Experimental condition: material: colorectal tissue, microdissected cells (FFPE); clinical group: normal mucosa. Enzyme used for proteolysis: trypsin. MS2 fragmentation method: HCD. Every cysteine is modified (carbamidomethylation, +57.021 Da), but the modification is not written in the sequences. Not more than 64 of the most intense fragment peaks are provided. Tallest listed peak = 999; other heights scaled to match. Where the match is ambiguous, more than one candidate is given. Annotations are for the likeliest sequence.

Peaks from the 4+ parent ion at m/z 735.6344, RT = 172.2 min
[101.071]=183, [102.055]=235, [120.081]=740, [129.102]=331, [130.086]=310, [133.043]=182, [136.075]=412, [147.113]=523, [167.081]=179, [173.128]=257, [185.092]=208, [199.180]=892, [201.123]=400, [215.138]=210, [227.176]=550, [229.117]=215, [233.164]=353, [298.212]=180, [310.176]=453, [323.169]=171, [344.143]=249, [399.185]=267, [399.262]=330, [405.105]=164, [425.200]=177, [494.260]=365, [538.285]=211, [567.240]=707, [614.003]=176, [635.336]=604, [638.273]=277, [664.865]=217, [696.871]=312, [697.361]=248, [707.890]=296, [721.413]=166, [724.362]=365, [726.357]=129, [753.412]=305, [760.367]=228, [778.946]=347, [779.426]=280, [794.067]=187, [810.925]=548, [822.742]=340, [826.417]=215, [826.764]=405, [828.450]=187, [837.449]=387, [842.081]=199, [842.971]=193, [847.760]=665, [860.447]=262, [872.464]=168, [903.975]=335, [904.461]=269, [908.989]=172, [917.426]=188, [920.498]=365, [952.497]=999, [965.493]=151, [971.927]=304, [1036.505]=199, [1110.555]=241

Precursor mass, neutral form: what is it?
2938.508 Da, the result of (m/z minus 1.00728) times 4.

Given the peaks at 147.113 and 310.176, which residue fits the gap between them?
Delta = 163.063; match: tyrosine (Y) (residue mass 163.063).

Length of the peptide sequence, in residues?
Peptide length = 27 residues.

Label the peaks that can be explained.
101.071 → immonium Q
102.055 → immonium E
129.102 → y(1)-H2O
130.086 → y(1)-NH3
136.075 → immonium Y
147.113 → y(1)
167.081 → internal-PS-H2O
173.128 → internal-SL-CO
185.092 → internal-PS
199.180 → a(2)
201.123 → internal-SL
227.176 → b(2)
229.117 → internal-DI
298.212 → b(3)
310.176 → y(2)
399.185 → internal-PSVD
399.262 → b(4)
494.260 → y(4)
567.240 → internal-PPQED
635.336 → y(17)+++
696.871 → y(12)++
697.361 → y(19)+++
721.413 → y(13)-CH4SO++
753.412 → y(13)++
810.925 → y(14)++
847.760 → y(23)+++
903.975 → y(16)++
920.498 → y(17)-CH4SO++
952.497 → y(17)++
965.493 → b(9)

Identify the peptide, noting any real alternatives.
- ILATPPQEDAPSVDIANIRM(ox)PSLPSYK, probability 0.99

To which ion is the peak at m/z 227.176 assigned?
m/z 227.176 is labelled b(2), which refers to the first 2 residues (IL), charge 1+.